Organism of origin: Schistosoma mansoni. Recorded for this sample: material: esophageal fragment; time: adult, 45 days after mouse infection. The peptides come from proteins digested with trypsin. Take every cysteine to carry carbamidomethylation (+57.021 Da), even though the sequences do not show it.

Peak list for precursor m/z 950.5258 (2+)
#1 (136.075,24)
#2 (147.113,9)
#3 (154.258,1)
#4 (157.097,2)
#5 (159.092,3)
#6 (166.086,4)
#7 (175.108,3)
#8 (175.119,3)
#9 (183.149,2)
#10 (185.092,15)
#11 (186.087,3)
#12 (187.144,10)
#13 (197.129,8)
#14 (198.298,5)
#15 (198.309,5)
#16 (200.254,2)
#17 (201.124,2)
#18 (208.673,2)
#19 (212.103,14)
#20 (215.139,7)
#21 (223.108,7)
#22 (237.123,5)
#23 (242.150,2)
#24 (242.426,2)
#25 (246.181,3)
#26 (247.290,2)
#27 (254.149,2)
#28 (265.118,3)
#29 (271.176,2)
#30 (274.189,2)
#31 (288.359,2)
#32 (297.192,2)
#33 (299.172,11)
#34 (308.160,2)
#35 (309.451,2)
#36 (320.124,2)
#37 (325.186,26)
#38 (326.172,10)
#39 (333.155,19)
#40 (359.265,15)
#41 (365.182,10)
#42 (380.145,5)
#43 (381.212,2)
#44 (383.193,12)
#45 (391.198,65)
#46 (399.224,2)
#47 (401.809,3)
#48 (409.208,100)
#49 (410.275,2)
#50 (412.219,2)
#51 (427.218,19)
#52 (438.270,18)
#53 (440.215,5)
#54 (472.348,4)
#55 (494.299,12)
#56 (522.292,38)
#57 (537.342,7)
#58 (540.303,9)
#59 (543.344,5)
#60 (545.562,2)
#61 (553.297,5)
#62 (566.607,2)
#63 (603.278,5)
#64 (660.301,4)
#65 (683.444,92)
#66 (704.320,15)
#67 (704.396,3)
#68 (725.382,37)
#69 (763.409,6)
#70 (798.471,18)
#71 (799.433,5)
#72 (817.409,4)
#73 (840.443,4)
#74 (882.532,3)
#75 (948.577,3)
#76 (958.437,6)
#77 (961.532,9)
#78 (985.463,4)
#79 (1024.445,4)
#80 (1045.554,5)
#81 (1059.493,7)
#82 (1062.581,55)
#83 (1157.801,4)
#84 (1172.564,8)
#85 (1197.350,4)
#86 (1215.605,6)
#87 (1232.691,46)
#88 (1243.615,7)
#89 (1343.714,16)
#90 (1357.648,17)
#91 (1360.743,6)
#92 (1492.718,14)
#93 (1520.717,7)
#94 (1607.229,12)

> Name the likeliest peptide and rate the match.
1. (-17.03)-QITTIQGITYDPNIIVK (confident, 99%)

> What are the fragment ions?
y1 at 147.113, y2 at 246.181, y3 at 359.265, y4 at 472.348, y6 at 683.444, y7 at 798.471, y8 at 961.532, y9 at 1062.581, y11 at 1232.691, y12 at 1360.743, b3 at 326.172, b4 at 427.218, b5 at 540.303, b7 at 725.382, y9-NH3 at 1045.554, y12-NH3 at 1343.714, b3-H2O at 308.160, b4-H2O at 409.208, b5-H2O at 522.292, a2 at 197.129, a4 at 399.224, internal QG at 186.087, internal IT-CO at 187.144, internal PN at 212.103, internal IT at 215.139, internal TY-CO at 237.123, internal IQ at 242.150, internal TY at 265.118, internal IQG at 299.172, internal PNI at 325.186, internal TYD at 380.145, internal PNII at 438.270, internal DPNI at 440.215, internal PNIIV at 537.342, imm(Y) at 136.075

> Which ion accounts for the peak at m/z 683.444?
The identity of the m/z 683.444 peak is y6: the last 6 residues (PNIIVK), charge 1+.